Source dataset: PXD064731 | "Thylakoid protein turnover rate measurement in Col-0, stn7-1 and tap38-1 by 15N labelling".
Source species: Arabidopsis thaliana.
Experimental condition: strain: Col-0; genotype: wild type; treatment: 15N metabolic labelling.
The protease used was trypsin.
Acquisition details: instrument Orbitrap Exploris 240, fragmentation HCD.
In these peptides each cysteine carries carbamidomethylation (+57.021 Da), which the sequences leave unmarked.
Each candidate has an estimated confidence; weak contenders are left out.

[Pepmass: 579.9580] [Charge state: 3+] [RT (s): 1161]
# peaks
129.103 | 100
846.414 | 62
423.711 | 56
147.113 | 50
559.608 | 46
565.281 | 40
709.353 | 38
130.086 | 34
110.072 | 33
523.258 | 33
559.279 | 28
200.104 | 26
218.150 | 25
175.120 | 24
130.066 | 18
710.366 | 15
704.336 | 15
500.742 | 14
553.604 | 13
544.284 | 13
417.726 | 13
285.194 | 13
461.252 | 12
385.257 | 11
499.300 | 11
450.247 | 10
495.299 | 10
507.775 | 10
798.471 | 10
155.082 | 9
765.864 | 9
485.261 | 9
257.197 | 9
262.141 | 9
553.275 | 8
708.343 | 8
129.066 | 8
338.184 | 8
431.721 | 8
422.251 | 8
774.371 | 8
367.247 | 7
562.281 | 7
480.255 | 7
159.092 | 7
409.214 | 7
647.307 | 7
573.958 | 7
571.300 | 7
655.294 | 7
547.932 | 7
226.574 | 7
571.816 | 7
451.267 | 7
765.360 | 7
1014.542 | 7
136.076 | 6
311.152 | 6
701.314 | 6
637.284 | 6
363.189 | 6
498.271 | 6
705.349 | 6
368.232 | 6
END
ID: KKQPDQLQTADGWAK + an aluminium ion in place of three protons (+23.958 Da) (site open) - probable
Observed mass: 1736.852 Da
Ions assigned: 129.103 b2++ | 130.086 y1-NH3+ | 147.113 y1+ | 159.092 imm. W | 218.150 y2+ | 257.197 b2+ | 311.152 b5++ | 367.247 b3-H2O+ | 368.232 b3-NH3+ | 385.257 b3+ | 431.721 b7++ | 461.252 y4+ | 573.958 parent-H2O+++